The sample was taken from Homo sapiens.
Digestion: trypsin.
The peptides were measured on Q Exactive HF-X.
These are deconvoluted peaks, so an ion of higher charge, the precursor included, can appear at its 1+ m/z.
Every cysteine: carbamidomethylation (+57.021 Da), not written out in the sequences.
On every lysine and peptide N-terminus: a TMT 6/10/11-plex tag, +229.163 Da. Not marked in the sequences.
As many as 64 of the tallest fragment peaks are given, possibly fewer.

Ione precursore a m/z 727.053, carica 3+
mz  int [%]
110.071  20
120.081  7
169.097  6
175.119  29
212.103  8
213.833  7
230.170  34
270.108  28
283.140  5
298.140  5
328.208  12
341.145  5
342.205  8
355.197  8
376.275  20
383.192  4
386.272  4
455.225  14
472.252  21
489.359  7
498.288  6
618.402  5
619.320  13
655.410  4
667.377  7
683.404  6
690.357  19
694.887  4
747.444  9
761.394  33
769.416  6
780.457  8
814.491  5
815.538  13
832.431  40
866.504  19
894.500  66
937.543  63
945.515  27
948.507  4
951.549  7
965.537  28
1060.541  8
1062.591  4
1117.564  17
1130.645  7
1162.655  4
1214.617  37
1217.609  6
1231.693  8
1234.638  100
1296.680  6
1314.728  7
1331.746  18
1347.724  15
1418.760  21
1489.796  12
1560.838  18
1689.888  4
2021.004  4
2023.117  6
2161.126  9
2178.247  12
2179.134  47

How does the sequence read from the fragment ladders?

The precursor m/z of 727.053 at charge 3+ translates to a neutral mass of 2178.137 Da.

y series from the C-terminal end, starting value H2O + H+ (19.018):
y1 175.119: +156.101 = R
y(n) 472.252: +297.133 = an unread stretch
y(n) 619.320: +147.068 = F
y(n) 690.357: +71.037 = A
y(n) 761.394: +71.037 = A
y(n) 832.431: +71.037 = A
y(n) 945.515: +113.084 = L/I
y(n) 1060.541: +115.026 = D
y(n) 1117.564: +57.023 = G
y(n) 1214.617: +97.053 = P
The whole peptide (MH+) lies 964.53 above the last y ion, matching an unread stretch

b ladder, starting at 1.007 for a proton, read from the N-terminus:
b1 386.272: +385.265 = R with the terminal +229.16
b(n) 683.404: +297.132 = an unread stretch
b(n) 780.457: +97.053 = P
b(n) 894.500: +114.043 = N
b(n) 965.537: +71.037 = A
b(n) 1062.591: +97.054 = P
b(n) 1234.638: +172.047 = tentatively D + G, order unknown
b(n) 1347.724: +113.086 = L/I
b(n) 1418.760: +71.036 = A
b(n) 1489.796: +71.036 = A
b(n) 1560.838: +71.042 = A

Combined: R<297.132>PNAPGDLAAAF<297.133>R. These steps give only the mass of each gap. L stands for leucine or isoleucine, which have the same mass.

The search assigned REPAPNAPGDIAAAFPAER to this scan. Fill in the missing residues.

The gap of 297.132 is EPA, calculated 297.132.
The gap of 297.133 is PAE, calculated 297.132.
The peptide's calculated mass is 2178.138 Da.

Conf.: near certain, 99%
Identified fragments:
120.081 immonium F
169.097 internal PA
175.119 y1
212.103 internal PN
230.170 tag ion
270.108 internal PGD
283.140 internal APN
298.140 internal EPA
341.145 internal APGD
342.205 b4++
383.192 internal PGDI
386.272 b1
455.225 y4-NH3
472.252 y4
498.288 b2-NH3
619.320 y5
655.410 a4
683.404 b4
690.357 y6
761.394 y7
780.457 b5
832.431 y8
866.504 a6
894.500 b6
937.543 a7
945.515 y9
948.507 b7-NH3
965.537 b7
1060.541 y10
1062.591 b8
1117.564 y11
1214.617 y12
1217.609 b10-NH3
1234.638 b10
1347.724 b11
1418.760 b12
1489.796 b13
1560.838 b14
1689.888 b15-H2O
2179.134 prec